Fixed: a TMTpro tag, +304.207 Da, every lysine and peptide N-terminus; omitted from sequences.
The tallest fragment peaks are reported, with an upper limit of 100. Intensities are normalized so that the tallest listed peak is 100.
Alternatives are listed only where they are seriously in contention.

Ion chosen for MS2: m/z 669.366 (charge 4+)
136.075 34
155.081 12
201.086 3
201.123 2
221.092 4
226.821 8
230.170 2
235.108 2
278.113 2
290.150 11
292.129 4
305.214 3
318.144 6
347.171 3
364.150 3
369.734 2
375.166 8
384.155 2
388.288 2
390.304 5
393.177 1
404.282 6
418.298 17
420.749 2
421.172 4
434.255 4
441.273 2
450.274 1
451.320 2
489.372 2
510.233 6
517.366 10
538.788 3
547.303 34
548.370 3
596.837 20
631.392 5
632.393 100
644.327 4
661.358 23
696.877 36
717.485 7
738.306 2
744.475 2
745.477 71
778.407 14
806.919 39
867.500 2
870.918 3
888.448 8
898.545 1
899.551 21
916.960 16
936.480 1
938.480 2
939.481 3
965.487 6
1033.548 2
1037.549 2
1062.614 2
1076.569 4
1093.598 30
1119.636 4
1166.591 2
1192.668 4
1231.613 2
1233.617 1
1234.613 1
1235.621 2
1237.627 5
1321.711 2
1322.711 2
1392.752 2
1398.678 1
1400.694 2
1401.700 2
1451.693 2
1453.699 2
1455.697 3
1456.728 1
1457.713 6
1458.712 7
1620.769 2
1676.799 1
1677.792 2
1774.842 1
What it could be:
1) LVDLPGYGYAEVPEEMKR	almost certain
Calculated mass: 2673.4333 Da | Explained intensity: 82%
Assignments:
369.73  y(3)++
867.50  y(4)
434.26  y(4)++
1093.60  y(6)
547.30  y(6)++
1192.67  y(7)
596.84  y(7)++
1321.71  y(8)
661.36  y(8)++
1392.75  y(9)
696.88  y(9)++
778.41  y(10)++
806.92  y(11)++
888.45  y(12)++
916.96  y(13)++
965.49  y(14)++
418.30  b(1)
517.37  b(2)
632.39  b(3)
745.48  b(4)
899.55  b(6)
1062.61  b(7)
1119.64  b(8)
1076.57  y(6)-NH3
538.79  y(6)-NH3++
390.30  a(1)
489.37  a(2)
717.49  a(4)
155.08  PG internal
201.09  AE internal
221.09  GY internal
235.11  YA internal
278.11  GYG internal
292.13  GYA internal
318.14  PGY internal
364.15  YAE internal
375.17  PGYG internal
384.16  YGY internal
421.17  GYAE internal
136.08  Imm-Y
305.21  intact tag
1322.71  y(8) isotope

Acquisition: Digestion of the proteins employed trypsin. Spectrometer: Orbitrap Fusion Lumos.